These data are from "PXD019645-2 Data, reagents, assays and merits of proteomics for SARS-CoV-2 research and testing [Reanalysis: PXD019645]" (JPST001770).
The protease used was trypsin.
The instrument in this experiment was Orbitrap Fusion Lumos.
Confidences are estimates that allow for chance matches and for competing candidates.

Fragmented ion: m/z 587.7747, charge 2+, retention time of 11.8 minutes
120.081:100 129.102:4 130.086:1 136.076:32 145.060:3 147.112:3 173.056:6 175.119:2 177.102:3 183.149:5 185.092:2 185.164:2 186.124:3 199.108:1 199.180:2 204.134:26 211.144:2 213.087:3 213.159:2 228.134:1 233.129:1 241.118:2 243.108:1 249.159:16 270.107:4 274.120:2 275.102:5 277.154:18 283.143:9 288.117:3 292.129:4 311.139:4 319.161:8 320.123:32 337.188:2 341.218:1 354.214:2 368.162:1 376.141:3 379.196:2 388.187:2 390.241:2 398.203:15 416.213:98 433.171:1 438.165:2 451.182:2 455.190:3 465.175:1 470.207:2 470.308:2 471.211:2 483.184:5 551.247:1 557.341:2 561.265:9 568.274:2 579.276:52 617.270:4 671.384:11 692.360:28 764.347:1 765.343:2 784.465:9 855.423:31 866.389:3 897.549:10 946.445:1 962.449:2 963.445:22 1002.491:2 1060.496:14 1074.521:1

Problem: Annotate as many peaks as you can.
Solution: immonium F at 120.081, y1-H2O at 129.102, y1-NH3 at 130.086, immonium Y at 136.076, a2 at 145.060, y1 at 147.112, b2 at 173.056, internal PD-CO at 185.092, y2-H2O at 186.124, y2 at 204.134, internal PD at 213.087, internal YL-CO at 249.159, internal PDG at 270.107, internal YL at 277.154, internal FY-CO at 283.143, a3 at 292.129, internal FY at 311.139, y3 at 319.161, b3 at 320.123, internal GFY at 368.162, y4-H2O at 398.203, y4 at 416.213, internal YPDG at 433.171, a4 at 455.190, b4-H2O at 465.175, b4 at 483.184, y5-H2O at 561.265, y5 at 579.276, y6 at 692.360, y7 at 855.423, y8 at 1002.491

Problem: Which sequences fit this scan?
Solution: DGFYLYPDGK, probability 99%

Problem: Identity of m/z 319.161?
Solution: Peak m/z 319.161 -> y3: the last 3 residues (DGK), charge 1+.